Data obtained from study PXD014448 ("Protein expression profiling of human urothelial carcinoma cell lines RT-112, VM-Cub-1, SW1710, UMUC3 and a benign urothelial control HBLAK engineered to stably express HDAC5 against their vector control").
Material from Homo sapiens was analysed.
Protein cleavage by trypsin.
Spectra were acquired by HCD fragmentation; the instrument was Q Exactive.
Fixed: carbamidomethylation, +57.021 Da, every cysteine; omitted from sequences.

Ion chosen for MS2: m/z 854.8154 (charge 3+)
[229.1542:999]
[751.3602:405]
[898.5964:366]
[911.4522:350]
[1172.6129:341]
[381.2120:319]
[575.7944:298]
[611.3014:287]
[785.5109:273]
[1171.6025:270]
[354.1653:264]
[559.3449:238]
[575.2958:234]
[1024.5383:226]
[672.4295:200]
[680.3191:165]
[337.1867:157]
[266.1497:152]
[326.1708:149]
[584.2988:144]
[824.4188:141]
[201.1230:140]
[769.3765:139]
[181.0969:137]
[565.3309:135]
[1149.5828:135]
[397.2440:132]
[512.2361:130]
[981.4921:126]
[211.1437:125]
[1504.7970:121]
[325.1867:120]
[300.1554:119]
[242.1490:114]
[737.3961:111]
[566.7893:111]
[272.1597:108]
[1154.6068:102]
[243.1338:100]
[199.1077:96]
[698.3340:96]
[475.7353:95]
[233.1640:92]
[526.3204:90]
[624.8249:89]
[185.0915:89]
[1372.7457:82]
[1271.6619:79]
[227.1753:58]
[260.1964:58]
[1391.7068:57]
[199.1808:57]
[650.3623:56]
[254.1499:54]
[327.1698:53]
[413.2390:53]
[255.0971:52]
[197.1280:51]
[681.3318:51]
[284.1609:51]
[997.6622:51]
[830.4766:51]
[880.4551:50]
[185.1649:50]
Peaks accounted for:
  229.1542 y(2) +PL
  397.2440 y(4) +PA
  565.3309 y(6) +PA
  880.4551 b(9)
  981.4921 b(10) +T
  1149.5828 b(12) +PA
  575.2958 b(12)^2
  1391.7068 b(14) +LE
  1504.7970 b(15) +L
  211.1437 y(2)-H2O
  830.4766 y(9)-H2O
  566.7893 b(12)-NH3^2
  266.1497 PAP internal
  284.1609 PSV internal
  337.1867 PAPA internal
  381.2120 PSVP internal
  575.7944 b(12)^2 M+1
Best match: KPSPAQAAETPALELPLPSVPAPAPL (confidence 0.90)
Theoretical neutral mass: 2561.4105 Da; Share of listed intensity explained: 33%; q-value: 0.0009; Organism: Homo sapiens; Precursor neutral mass: 2561.424 Da